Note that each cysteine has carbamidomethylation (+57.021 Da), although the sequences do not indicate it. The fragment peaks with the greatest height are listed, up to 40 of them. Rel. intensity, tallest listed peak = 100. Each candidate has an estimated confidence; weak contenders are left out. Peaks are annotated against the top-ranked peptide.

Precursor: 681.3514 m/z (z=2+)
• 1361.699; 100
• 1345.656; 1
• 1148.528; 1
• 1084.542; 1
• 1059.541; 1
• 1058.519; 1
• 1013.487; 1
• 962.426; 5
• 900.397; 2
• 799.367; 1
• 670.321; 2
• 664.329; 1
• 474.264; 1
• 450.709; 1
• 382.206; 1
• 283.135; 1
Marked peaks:
y4 474.264
y10 1058.519
parent 1361.699
Interpretation: FRGPPGFEGLER - 0.60
Likely interfering peptide: AAASVYEMGSTFK (2+), giving y6 670.321, y7 799.367, y8 962.426, y10 1148.528

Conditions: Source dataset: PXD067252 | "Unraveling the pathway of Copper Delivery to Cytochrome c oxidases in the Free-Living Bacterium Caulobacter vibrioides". Sample from Caulobacter vibrioides NA1000. Conditions of this sample: strain: NA1000; material: whole cells. Protease: trypsin. These spectra were measured on timsTOF Pro.